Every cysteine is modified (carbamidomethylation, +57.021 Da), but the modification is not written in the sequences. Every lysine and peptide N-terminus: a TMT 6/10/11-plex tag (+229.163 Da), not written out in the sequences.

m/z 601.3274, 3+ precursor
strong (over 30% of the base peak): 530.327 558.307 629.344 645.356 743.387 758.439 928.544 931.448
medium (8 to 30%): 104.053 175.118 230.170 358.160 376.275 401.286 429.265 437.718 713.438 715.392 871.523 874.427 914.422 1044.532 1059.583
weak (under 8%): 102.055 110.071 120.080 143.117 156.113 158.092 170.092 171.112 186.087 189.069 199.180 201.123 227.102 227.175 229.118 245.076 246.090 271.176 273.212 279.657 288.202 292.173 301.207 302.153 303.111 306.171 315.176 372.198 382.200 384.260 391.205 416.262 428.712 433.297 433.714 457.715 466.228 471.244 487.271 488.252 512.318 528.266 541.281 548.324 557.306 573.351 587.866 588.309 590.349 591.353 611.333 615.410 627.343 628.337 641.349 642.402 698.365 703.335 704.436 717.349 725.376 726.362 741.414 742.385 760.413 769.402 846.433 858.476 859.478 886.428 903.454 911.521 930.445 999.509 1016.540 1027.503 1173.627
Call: AQEANMGLLDEILR
How sure: 99%
Modified residues: only the fixed ones; Chemical formula: C74[13C]4H133N20[15N]O25S; Mass error: -0.2 ppm; Matched intensity: 83%; Cleavages seen: 13 of 13; Species: Felis catus; Precursor neutral mass: 1800.960 Da; Residues the ladder does not order: none
Labelled peaks: [(102.055, "imm E"), (104.053, "imm M"), (143.117, "internal GL-CO"), (158.092, "y1-NH3"), (171.112, "internal GL"), (175.118, "y1"), (186.087, "internal AN"), (189.069, "internal MG"), (199.180, "internal LL-CO"), (201.123, "internal LD-CO"), (227.175, "internal LL"), (229.118, "internal LD"), (230.170, "whole tag"), (245.076, "internal DE"), (246.090, "internal NM"), (271.176, "y2-NH3"), (273.212, "a1"), (288.202, "y2"), (301.207, "b1"), (302.153, "internal MGL"), (303.111, "internal NMG"), (358.160, "internal LDE"), (384.260, "y3-NH3"), (401.286, "y3"), (429.265, "b2"), (471.244, "internal LLDE"), (512.318, "y4-H2O"), (530.327, "y4"), (541.281, "b3-NH3"), (558.307, "b3"), (611.333, "b4-H2O"), (627.343, "y5-H2O"), (629.344, "b4"), (645.356, "y5"), (715.392, "a5"), (725.376, "b5-H2O"), (726.362, "b5-NH3"), (741.414, "y6-NH3"), (742.385, "y13-H2O 2+"), (743.387, "b5"), (758.439, "y6"), (846.433, "a6"), (871.523, "y7"), (874.427, "b6"), (903.454, "a7"), (911.521, "y8-NH3"), (914.422, "b7-NH3"), (928.544, "y8"), (931.448, "b7"), (1016.540, "a8"), (1027.503, "b8-NH3"), (1044.532, "b8"), (1059.583, "y9"), (1173.627, "y10")]

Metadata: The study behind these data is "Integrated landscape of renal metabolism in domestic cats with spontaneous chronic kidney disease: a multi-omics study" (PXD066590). The sample material stems from Felis catus. The protease here was trypsin. Recorded on Orbitrap Fusion Lumos.